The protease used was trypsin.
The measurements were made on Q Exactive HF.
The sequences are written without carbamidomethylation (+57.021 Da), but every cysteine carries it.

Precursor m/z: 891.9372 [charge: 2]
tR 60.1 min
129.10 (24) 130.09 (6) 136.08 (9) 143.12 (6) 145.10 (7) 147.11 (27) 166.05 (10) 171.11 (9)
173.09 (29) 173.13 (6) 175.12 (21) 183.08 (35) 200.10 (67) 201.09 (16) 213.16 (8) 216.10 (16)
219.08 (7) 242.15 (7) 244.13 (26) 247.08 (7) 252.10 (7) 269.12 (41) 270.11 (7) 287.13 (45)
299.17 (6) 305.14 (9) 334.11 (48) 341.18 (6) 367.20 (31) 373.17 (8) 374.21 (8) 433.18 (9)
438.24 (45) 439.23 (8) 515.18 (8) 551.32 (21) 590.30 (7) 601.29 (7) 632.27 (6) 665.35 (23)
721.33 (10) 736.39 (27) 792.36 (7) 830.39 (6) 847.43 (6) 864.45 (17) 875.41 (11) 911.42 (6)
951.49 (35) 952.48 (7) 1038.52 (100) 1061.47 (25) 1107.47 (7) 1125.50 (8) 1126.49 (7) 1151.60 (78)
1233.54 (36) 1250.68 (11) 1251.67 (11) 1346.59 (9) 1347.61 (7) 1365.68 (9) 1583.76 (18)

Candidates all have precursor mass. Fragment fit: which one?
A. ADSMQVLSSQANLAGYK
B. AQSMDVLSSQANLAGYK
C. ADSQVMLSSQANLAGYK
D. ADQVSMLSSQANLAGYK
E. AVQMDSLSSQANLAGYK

Answer: B
b and y ions matched: 12 for A, 16 for B, 11 for C, 11 for D and 13 for E.

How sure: 99%
Matched peaks: 129.10 is y1-H2O | 130.09 is y1-NH3 | 136.08 is imm Y | 147.11 is y1 | 183.08 is b2-NH3 | 200.10 is b2 | 213.16 is internal VL | 216.10 is internal QS | 219.08 is internal SM | 242.15 is internal LAG | 247.08 is internal MD | 269.12 is b3-H2O | 270.11 is b3-NH3 | 287.13 is b3 | 299.17 is internal ANL | 334.11 is internal SMD | 367.20 is y3 | 433.18 is internal SMDV | 438.24 is y4 | 515.18 is b5-H2O | 551.32 is y5 | 632.27 is b6 | 665.35 is y6 | 736.39 is y7 | 847.43 is y8-NH3 | 864.45 is y8 | 951.49 is y9 | 1038.52 is y10 | 1151.60 is y11 | 1250.68 is y12 | 1251.67 is y12 13C | 1365.68 is y13 | 1583.76 is y15